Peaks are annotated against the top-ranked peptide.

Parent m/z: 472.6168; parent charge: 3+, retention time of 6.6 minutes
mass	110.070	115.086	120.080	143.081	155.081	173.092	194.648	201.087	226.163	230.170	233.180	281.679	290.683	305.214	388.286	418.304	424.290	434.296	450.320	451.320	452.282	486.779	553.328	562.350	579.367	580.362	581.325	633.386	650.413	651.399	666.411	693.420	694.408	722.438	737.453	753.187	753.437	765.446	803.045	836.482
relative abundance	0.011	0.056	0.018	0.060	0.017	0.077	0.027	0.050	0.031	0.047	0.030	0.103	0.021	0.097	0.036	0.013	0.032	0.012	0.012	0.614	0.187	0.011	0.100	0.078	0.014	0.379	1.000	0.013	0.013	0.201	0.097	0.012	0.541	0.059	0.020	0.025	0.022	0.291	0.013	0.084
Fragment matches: {"115.086": "int AA-CO", "120.080": "imm. F", "143.081": "int AA", "173.092": "int AE-CO", "201.087": "int AE", "226.163": "y1++", "281.679": "y2-H2O++", "290.683": "y2++", "305.214": "whole tag", "424.290": "a1", "434.296": "y1-NH3", "451.320": "y1", "452.282": "b1", "553.328": "a2", "562.350": "y2-H2O", "580.362": "y2", "581.325": "b2", "633.386": "y3-H2O", "651.399": "y3", "666.411": "a3", "694.408": "b3", "722.438": "y4", "737.453": "a4", "765.446": "b4", "836.482": "b5"}
ID: (tmtpro)-FEIAAEK(tmtpro) (confidence 99%)
Mods: a TMTpro tag on the N-terminus and a TMTpro tag on K7
Mass error: -2.2 ppm
Bond coverage: 6 of 6
Protein match: Phytanoyl-CoA hydroxylase-interacting protein-like (PHYHIPL, Q96FC7)
Observed mass: 1414.829 Da
Residues whose order the peaks leave open: none

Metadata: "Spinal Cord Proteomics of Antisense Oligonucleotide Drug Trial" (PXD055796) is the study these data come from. Sample species: Homo sapiens. The sample: run type: fraction series; material: spinal cord tissue; extract: high-pH reversed-phase peptide fraction; fraction: 87. Proteolysis: trypsin. The fragmentation method was HCD, and the measurements were made on Orbitrap Astral.